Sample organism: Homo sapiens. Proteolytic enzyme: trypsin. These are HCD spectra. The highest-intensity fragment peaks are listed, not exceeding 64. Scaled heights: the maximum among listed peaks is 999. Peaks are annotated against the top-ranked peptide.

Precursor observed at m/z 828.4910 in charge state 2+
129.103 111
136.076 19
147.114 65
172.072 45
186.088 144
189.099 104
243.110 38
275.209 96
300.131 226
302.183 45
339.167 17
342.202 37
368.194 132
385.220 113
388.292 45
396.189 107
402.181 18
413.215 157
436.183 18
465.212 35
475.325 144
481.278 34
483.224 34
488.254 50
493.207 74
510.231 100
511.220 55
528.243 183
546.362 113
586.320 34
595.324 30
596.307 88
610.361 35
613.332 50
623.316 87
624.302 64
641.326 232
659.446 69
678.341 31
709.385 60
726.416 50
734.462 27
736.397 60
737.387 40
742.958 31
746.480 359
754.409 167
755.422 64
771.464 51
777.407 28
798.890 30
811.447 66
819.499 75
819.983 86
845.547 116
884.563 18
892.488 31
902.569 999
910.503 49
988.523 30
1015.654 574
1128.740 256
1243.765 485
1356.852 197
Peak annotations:
147.114: y_1 +K
275.209: y_2 +K
388.292: y_3 +L
475.325: y_4 +S
546.362: y_5 +A
659.446: y_6 +L
746.480: y_7 +S
845.547: y_8 +V
902.569: y_9 +G
1015.654: y_10 +L
1128.740: y_11 +L
1243.765: y_12 +D
1356.852: y_13 +L
742.958: y_14(2+) +Q
771.464: y_15(2+) +G
172.072: b_3 +GGG
300.131: b_4 +Q
413.215: b_5 +L
528.243: b_6 +D
641.326: b_7 +L
754.409: b_8 +L
910.503: b_10 +GV
129.103: y_1-H2O
884.563: y_9-H2O
396.189: b_5-NH3
510.231: b_6-H2O
511.220: b_6-NH3
623.316: b_7-H2O
624.302: b_7-NH3
736.397: b_8-H2O
737.387: b_8-NH3
892.488: b_10-H2O
385.220: a_5
613.332: a_7
726.416: a_8
819.983: precursor-NH3(2+)
186.088: int. GQ
243.110: int. GGQ
342.202: int. LDL
Best candidate: GGGQLDLLGVSLASLKK
Probability: 99%
Modified residues: none
Molecular formula: C73H130N20O23
Error: +3.4 ppm
Explained intensity: 83%
Bonds covered: 15 of 16
Source protein: Chromosome transmission fidelity protein 18 homolog (CHTF18, Q8WVB6)
Location: 212-228
Order taken from the database: none